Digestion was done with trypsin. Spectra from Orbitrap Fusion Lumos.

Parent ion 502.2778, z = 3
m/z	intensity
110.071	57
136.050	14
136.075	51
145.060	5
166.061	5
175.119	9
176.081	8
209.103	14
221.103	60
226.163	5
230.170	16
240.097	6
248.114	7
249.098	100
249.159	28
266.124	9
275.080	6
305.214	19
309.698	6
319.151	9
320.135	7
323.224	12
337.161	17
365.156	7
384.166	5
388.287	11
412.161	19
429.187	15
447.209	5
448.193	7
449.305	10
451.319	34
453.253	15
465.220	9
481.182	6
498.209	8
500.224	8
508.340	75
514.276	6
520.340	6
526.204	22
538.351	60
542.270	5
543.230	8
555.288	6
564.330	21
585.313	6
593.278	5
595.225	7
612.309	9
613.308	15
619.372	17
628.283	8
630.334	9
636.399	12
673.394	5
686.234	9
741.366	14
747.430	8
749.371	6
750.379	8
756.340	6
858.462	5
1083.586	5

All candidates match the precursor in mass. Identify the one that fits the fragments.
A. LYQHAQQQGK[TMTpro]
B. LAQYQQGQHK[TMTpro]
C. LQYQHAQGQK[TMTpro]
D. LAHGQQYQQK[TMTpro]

(A)

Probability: 99%
Labelled peaks: 110.071 is imm(H), 136.075 is imm(Y), 226.163 is y1²⁺, 249.159 is a2, 305.214 is cleaved tag, 337.161 is int QHA, 429.187 is int YQH, 451.319 is y1, 465.220 is int QHAQ, 500.224 is int YQHA, 508.340 is y2, 514.276 is a4, 542.270 is b4, 585.313 is a5, 613.308 is b5, 619.372 is y3-NH3, 636.399 is y3, 741.366 is b6, 747.430 is y4-NH3, 1083.586 is y7-NH3